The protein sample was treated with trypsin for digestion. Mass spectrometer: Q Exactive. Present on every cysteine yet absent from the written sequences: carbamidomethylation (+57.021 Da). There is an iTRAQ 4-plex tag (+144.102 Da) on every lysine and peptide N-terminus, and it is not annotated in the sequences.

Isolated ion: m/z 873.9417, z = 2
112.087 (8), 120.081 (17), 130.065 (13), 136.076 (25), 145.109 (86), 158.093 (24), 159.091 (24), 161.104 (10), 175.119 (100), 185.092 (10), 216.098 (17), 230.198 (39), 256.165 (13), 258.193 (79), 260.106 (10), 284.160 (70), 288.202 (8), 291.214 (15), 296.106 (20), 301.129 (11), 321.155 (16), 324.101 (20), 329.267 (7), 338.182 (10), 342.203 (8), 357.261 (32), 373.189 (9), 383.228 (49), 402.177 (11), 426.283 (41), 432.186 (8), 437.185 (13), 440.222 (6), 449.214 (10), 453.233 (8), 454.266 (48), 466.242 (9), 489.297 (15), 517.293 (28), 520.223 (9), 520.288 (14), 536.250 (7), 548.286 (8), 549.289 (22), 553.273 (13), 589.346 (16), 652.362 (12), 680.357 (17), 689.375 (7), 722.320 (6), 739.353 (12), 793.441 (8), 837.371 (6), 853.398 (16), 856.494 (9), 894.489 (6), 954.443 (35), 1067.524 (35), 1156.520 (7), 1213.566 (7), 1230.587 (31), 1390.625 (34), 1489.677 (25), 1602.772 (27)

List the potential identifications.
LVCYLTNWSQYR
Match confidence: 99%

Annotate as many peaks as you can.
imm R-NH3 112.087; imm Y 136.076; intact tag 145.109; y1-NH3 158.093; imm W 159.091; y1 175.119; internal TN 216.098; a1 230.198; b1 258.193; internal VC 260.106; internal CY-CO 296.106; internal NW 301.129; y2-NH3 321.155; internal CY 324.101; a2 329.267; y2 338.182; b2 357.261; internal TNW 402.177; internal CYL 437.185; y3-NH3 449.214; y3 466.242; a3 489.297; b3 517.293; y4-NH3 536.250; y4 553.273; a4 652.362; b4 680.357; y5-NH3 722.320; y5 739.353; b5 793.441; y6 853.398; b6 894.489; y7 954.443; y8 1067.524; y9-NH3 1213.566; y9 1230.587; y10 1390.625; y11 1489.677

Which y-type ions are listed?
y1, y2, y3, y4, y5, y6, y7, y8, y9, y10 and y11.